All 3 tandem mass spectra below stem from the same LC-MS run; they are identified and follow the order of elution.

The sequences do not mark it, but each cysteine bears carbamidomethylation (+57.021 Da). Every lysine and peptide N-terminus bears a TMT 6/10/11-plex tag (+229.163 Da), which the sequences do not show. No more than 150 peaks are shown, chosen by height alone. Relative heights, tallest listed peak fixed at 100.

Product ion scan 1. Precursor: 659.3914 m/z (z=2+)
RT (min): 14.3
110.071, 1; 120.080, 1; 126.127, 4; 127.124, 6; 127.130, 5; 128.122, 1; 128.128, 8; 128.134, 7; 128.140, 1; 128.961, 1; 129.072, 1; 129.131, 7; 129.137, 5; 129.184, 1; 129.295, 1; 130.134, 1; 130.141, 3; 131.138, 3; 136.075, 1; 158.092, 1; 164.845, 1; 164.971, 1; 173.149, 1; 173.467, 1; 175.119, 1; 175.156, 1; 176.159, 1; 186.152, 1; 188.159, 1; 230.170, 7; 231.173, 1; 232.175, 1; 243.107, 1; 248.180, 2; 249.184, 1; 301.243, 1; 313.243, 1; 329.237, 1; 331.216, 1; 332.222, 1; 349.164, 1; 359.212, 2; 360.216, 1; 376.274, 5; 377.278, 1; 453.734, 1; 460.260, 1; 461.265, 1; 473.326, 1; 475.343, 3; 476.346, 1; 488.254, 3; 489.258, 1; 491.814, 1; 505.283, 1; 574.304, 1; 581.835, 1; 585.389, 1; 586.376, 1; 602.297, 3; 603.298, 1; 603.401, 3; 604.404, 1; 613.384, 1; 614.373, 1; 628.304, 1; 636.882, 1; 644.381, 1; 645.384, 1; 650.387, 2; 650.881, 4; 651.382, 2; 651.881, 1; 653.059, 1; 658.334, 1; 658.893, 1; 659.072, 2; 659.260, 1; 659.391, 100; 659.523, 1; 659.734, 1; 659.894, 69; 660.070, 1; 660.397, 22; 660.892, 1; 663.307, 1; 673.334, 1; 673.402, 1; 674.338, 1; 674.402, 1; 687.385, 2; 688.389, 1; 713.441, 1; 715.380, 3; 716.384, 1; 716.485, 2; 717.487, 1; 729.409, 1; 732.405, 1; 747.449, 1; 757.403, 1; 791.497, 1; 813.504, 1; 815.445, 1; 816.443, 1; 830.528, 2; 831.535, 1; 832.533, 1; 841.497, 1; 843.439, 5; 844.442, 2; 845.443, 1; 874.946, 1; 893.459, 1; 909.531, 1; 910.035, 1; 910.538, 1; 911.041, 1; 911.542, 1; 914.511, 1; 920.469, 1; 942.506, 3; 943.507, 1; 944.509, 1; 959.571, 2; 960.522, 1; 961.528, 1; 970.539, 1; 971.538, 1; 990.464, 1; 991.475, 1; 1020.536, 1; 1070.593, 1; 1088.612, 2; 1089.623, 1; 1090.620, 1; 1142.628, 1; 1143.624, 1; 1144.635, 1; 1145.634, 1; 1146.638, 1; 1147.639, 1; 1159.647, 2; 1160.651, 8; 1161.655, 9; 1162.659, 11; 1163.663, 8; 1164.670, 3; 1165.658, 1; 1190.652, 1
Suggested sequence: EENIQVK [high]
Formula: C52[13C]8H102N12[15N]2O18; Organism: Chaetomium thermophilum; Precursor neutral mass: 1316.768 Da
Explained peaks:
m/z 376.274: y1
m/z 475.343: y2
m/z 603.401: y3
m/z 716.485: y4
m/z 830.528: y5
m/z 959.571: y6
m/z 359.212: b1
m/z 488.254: b2
m/z 602.297: b3
m/z 715.380: b4
m/z 843.439: b5
m/z 942.506: b6
m/z 585.389: y3-H2O
m/z 586.376: y3-NH3
m/z 813.504: y5-NH3
m/z 331.216: a1
m/z 460.260: a2
m/z 574.304: a3
m/z 687.385: a4
m/z 815.445: a5
m/z 914.511: a6
m/z 650.387: p-H2O 2+
m/z 650.881: p-NH3 2+
m/z 659.391: p 2+
m/z 230.170: tag ion
m/z 126.127: reporter
m/z 127.124: reporter
m/z 127.130: reporter
m/z 128.122: reporter
m/z 128.128: reporter
m/z 128.134: reporter
m/z 128.140: reporter
m/z 129.131: reporter
m/z 129.137: reporter
m/z 130.134: reporter
m/z 130.141: reporter
m/z 131.138: reporter
m/z 231.173: tag ion 13C
m/z 232.175: tag ion 13C2
m/z 332.222: a1 13C
m/z 360.216: b1 13C
m/z 377.278: y1 13C
m/z 461.265: a2 13C
m/z 476.346: y2 13C
m/z 489.258: b2 13C
m/z 603.298: b3 13C
m/z 604.404: y3 13C
m/z 651.382: p-NH3 2+ 13C
m/z 651.881: p-NH3 2+ 13C2
m/z 659.894: p 2+ 13C
m/z 660.397: p 2+ 13C2
m/z 688.389: a4 13C
m/z 716.384: b4 13C
m/z 717.487: y4 13C
m/z 816.443: a5 13C
m/z 831.535: y5 13C
m/z 832.533: y5 13C2
m/z 844.442: b5 13C
m/z 845.443: b5 13C2
m/z 943.507: b6 13C
m/z 944.509: b6 13C2

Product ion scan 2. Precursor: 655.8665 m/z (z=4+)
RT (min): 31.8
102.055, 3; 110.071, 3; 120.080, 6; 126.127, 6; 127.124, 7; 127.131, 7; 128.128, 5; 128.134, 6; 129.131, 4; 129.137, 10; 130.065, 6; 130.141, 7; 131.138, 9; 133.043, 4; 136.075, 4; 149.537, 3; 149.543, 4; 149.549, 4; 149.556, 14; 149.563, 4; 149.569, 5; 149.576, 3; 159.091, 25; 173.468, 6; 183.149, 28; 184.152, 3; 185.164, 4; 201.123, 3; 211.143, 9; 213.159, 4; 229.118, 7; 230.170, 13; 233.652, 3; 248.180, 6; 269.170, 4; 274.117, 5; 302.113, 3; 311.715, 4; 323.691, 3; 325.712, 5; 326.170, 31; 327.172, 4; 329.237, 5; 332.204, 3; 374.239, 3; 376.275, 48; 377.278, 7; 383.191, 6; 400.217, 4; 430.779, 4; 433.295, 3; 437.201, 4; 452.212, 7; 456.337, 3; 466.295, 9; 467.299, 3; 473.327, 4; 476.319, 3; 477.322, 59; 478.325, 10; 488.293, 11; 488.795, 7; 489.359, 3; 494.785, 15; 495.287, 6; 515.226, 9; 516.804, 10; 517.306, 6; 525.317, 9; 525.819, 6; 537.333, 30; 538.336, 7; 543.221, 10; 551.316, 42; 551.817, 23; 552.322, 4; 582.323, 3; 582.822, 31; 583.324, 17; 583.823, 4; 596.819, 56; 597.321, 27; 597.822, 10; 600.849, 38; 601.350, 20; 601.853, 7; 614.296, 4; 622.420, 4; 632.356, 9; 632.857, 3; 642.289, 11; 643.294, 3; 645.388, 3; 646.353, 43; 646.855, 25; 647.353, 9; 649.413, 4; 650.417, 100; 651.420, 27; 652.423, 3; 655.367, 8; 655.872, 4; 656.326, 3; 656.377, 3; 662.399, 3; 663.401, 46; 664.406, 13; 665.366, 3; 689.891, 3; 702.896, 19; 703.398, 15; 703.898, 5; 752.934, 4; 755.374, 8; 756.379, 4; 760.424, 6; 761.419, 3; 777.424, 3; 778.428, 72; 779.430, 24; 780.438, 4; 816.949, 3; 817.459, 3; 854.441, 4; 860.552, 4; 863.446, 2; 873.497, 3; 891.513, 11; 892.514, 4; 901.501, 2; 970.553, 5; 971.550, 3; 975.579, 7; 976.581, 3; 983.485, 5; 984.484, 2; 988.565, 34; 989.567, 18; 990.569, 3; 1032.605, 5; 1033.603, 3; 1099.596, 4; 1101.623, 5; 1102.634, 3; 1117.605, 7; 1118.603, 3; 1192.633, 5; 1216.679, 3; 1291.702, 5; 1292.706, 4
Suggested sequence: VHAIPLDGCVLVEPIDWTK [high]
Formula: C115[13C]8H196N26[15N]2O32S; Organism: Chaetomium thermophilum; Precursor neutral mass: 2619.437 Da
Explained peaks:
m/z 376.275: y1
m/z 477.322: y2
m/z 663.401: y3
m/z 332.204: y3 2+
m/z 778.428: y4
m/z 891.513: y5
m/z 988.565: y6
m/z 494.785: y6 2+
m/z 1117.605: y7
m/z 1216.679: y8
m/z 329.237: b1
m/z 466.295: b2
m/z 233.652: b2 2+
m/z 537.333: b3
m/z 269.170: b3 2+
m/z 650.417: b4
m/z 325.712: b4 2+
m/z 374.239: b5 2+
m/z 860.552: b6
m/z 430.779: b6 2+
m/z 975.579: b7
m/z 488.293: b7 2+
m/z 1032.605: b8
m/z 516.804: b8 2+
m/z 1192.633: b9
m/z 596.819: b9 2+
m/z 1291.702: b10
m/z 646.353: b10 2+
m/z 702.896: b11 2+
m/z 816.949: b13 2+
m/z 645.388: y3-H2O
m/z 323.691: y3-NH3 2+
m/z 760.424: y4-H2O
m/z 873.497: y5-H2O
m/z 970.553: y6-H2O
m/z 1099.596: y7-H2O
m/z 622.420: a4
m/z 655.872: p 4+
m/z 183.149: internal-IP-CO
m/z 185.164: internal-VL-CO
m/z 201.123: internal-LD-CO
m/z 211.143: internal-IP
m/z 213.159: internal-VL
m/z 229.118: internal-LD
m/z 274.117: internal-DW-CO
m/z 302.113: internal-DW
m/z 326.170: internal-PLD
m/z 383.191: internal-PLDG
m/z 543.221: internal-PLDGC
m/z 642.289: internal-PLDGCV
m/z 102.055: imm E
m/z 110.071: imm H
m/z 133.043: imm C(cam)
m/z 159.091: imm W
m/z 230.170: tag ion
m/z 126.127: reporter
m/z 127.124: reporter
m/z 127.131: reporter
m/z 128.128: reporter
m/z 128.134: reporter
m/z 129.131: reporter
m/z 129.137: reporter
m/z 130.141: reporter
m/z 131.138: reporter
m/z 184.152: internal-IP-CO 13C
m/z 327.172: internal-PLD 13C
m/z 377.278: y1 13C
m/z 467.299: b2 13C
m/z 478.325: y2 13C
m/z 488.795: b7 2+ 13C
m/z 495.287: y6 2+ 13C
m/z 517.306: b8 2+ 13C
m/z 538.336: b3 13C
m/z 597.321: b9 2+ 13C
m/z 597.822: b9 2+ 13C2
m/z 643.294: internal-PLDGCV 13C
m/z 646.855: b10 2+ 13C
m/z 647.353: b10 2+ 13C2
m/z 651.420: b4 13C
m/z 652.423: b4 13C2
m/z 664.406: y3 13C
m/z 703.398: b11 2+ 13C
m/z 703.898: b11 2+ 13C2
m/z 779.430: y4 13C
m/z 780.438: y4 13C2
m/z 892.514: y5 13C
m/z 971.550: y6-H2O 13C
m/z 976.581: b7 13C
m/z 989.567: y6 13C
m/z 990.569: y6 13C2
m/z 1033.603: b8 13C
m/z 1118.603: y7 13C
m/z 1292.706: b10 13C

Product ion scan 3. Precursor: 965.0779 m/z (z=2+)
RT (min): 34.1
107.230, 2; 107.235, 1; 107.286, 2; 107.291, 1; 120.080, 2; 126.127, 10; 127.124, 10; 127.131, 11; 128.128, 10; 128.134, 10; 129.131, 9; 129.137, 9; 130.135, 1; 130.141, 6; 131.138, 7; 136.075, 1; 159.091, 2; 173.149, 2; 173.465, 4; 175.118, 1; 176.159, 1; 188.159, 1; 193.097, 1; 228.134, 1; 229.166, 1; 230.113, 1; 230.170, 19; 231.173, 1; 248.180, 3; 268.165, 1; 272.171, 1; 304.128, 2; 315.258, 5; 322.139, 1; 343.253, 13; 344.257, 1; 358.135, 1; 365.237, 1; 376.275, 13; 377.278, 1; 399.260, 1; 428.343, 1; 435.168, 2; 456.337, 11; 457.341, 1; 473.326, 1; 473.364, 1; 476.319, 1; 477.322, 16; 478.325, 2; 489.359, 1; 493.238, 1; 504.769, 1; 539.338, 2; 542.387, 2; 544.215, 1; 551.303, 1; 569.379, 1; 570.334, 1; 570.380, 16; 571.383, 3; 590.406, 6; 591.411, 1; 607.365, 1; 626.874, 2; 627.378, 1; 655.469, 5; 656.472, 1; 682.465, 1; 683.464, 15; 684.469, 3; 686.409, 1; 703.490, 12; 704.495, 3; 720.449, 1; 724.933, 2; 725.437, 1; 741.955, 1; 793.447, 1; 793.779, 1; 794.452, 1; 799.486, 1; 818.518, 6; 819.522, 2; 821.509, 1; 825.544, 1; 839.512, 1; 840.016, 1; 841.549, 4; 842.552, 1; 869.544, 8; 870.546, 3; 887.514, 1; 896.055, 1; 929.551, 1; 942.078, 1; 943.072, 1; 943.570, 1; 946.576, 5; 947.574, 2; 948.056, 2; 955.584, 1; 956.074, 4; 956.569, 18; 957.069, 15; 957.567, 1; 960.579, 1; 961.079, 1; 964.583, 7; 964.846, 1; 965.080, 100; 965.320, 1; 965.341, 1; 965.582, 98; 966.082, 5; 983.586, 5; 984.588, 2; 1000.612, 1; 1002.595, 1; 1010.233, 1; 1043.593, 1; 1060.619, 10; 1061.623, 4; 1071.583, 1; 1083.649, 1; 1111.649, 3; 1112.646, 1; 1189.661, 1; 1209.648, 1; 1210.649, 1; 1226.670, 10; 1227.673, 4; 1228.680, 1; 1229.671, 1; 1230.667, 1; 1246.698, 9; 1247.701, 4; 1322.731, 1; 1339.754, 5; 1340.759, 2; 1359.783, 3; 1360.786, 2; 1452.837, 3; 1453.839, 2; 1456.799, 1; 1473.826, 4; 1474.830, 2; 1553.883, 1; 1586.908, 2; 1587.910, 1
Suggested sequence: LLNLWNQDLITK [high]
Formula: C84[13C]8H151N19[15N]2O23; Organism: Chaetomium thermophilum; Precursor neutral mass: 1928.141 Da
Explained peaks:
m/z 376.275: y1
m/z 477.322: y2
m/z 590.406: y3
m/z 703.490: y4
m/z 818.518: y5
m/z 946.576: y6
m/z 1060.619: y7
m/z 1246.698: y8
m/z 1359.783: y9
m/z 1473.826: y10
m/z 1586.908: y11
m/z 343.253: b1
m/z 456.337: b2
m/z 570.380: b3
m/z 683.464: b4
m/z 869.544: b5
m/z 983.586: b6
m/z 1111.649: b7
m/z 1226.670: b8
m/z 1339.754: b9
m/z 1452.837: b10
m/z 1553.883: b11
m/z 929.551: y6-NH3
m/z 1043.593: y7-NH3
m/z 1229.671: y8-NH3
m/z 1456.799: y10-NH3
m/z 1209.648: b8-NH3
m/z 1322.731: b9-NH3
m/z 315.258: a1
m/z 428.343: a2
m/z 542.387: a3
m/z 655.469: a4
m/z 841.549: a5
m/z 1083.649: a7
m/z 956.074: p-H2O 2+
m/z 956.569: p-NH3 2+
m/z 965.080: p 2+
m/z 228.134: internal-LN
m/z 358.135: internal-NQD
m/z 544.215: internal-WNQD
m/z 159.091: imm W
m/z 230.170: tag ion
m/z 126.127: reporter
m/z 127.124: reporter
m/z 127.131: reporter
m/z 128.128: reporter
m/z 128.134: reporter
m/z 129.131: reporter
m/z 129.137: reporter
m/z 130.135: reporter
m/z 130.141: reporter
m/z 131.138: reporter
m/z 231.173: tag ion 13C
m/z 344.257: b1 13C
m/z 377.278: y1 13C
m/z 457.341: b2 13C
m/z 478.325: y2 13C
m/z 571.383: b3 13C
m/z 591.411: y3 13C
m/z 656.472: a4 13C
m/z 684.469: b4 13C
m/z 704.495: y4 13C
m/z 819.522: y5 13C
m/z 842.552: a5 13C
m/z 870.546: b5 13C
m/z 947.574: y6 13C
m/z 957.069: p-NH3 2+ 13C
m/z 957.567: p-NH3 2+ 13C2
m/z 965.582: p 2+ 13C
m/z 966.082: p 2+ 13C2
m/z 984.588: b6 13C
m/z 1061.623: y7 13C
m/z 1112.646: b7 13C
m/z 1210.649: b8-NH3 13C
m/z 1227.673: b8 13C
m/z 1228.680: b8 13C2
m/z 1230.667: y8-NH3 13C
m/z 1247.701: y8 13C
m/z 1340.759: b9 13C
m/z 1360.786: y9 13C
m/z 1453.839: b10 13C
m/z 1474.830: y10 13C
m/z 1587.910: y11 13C

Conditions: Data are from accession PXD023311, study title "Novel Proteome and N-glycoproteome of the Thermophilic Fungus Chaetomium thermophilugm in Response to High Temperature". The sample was obtained from Thermochaetoides thermophila. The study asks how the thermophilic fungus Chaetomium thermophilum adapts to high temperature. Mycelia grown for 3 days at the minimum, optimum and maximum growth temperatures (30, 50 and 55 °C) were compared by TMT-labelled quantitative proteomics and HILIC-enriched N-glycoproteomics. Conditions of this sample: strain: CGMCC 3.17990; material: mycelium; medium: CCM medium; time: 3 days growth; temperature: 30, 50 and 55 °C mixed in one TMT set; fraction: 8. The digesting enzyme was trypsin. For these measurements the instrument was Q Exactive Plus and fragmentation was done by HCD.